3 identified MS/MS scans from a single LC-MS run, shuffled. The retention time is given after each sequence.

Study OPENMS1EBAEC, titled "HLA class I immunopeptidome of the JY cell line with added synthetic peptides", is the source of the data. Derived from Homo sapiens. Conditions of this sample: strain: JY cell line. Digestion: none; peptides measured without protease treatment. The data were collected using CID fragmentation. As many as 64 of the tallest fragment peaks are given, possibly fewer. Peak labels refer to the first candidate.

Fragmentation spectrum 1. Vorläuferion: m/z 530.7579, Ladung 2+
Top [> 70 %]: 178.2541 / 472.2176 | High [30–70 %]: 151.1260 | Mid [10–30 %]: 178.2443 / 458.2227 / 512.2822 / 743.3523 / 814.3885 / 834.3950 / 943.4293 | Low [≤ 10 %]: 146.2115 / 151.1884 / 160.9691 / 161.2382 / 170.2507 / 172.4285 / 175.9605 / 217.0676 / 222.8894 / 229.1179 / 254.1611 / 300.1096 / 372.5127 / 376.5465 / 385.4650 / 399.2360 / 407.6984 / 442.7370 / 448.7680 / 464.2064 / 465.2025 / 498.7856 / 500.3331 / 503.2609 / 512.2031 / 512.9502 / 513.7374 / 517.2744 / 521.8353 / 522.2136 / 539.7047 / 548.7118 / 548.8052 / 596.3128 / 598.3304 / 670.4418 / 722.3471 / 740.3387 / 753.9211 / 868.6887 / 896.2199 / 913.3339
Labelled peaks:
mz,ion
229.1179,y2-18
254.1611,b2
407.6984,b7^2+
465.2025,y4
472.2176,b8^2+
596.3128,b5
743.3523,b6
814.3885,b7
943.4293,b8
Leading candidate: RPNDIM[Oxidation]AEV
Confidence: near certain, 99%
Alternative assignments: none in contention
RT (min): 31.4

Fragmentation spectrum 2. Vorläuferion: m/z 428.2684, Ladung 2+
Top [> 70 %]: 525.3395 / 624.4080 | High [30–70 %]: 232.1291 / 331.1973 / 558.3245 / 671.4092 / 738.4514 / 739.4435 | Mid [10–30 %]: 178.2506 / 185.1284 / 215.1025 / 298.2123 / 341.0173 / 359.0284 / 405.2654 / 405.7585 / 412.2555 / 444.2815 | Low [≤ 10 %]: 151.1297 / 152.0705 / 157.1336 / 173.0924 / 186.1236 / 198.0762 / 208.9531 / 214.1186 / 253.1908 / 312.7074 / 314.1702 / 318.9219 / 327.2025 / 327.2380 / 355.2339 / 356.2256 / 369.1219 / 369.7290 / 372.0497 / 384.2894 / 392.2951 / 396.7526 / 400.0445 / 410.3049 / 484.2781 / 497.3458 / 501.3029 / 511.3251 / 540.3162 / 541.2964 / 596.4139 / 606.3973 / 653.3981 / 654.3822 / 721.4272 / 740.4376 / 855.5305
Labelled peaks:
mz,ion
157.1336,a2
185.1284,b2
214.1186,y2-18
215.1025,y2-17
232.1291,y2
298.2123,b3
314.1702,y3-17
327.2025,internal-LVN
327.2380,a4
331.1973,y3
355.2339,b4
412.2555,b5
444.2815,y4
484.2781,y5-17
497.3458,a6
501.3029,y5
525.3395,b6
541.2964,y6-17
558.3245,y6
596.4139,a7
606.3973,b7-18
624.4080,b7
654.3822,y7-17
671.4092,y7
721.4272,b8-17
738.4514,b8
855.5305,precursor
Leading candidate: ALLGGLVNV
Confidence: near certain, 99%
Alternative assignments: none in contention
RT (min): 78.3

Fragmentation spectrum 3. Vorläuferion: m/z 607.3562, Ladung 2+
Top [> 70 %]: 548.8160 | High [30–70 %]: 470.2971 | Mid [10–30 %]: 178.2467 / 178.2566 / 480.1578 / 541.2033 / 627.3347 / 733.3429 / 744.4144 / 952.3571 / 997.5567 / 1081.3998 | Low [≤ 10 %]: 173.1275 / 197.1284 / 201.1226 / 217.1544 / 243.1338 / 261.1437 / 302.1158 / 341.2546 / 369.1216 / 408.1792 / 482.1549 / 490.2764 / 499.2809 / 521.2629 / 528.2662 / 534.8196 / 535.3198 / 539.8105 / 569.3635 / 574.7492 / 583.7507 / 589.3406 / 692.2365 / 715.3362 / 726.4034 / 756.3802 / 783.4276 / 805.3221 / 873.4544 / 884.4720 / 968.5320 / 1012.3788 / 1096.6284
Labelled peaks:
mz,ion
217.1544,y2
243.1338,internal-LE
341.2546,b3
470.2971,b4
490.2764,b9-18^2+
499.2809,b9^2+
528.2662,internal-PSETL
539.8105,b10-18^2+
548.8160,b10^2+
627.3347,internal-PSETLV
726.4034,y7-18
744.4144,y7
783.4276,b7
873.4544,y8
884.4720,b8
968.5320,y9-18
997.5567,b9
1096.6284,b10
Leading candidate: KVLEPSETLVV
Confidence: near certain, 99%
Alternative assignments: none in contention
RT (min): 54.4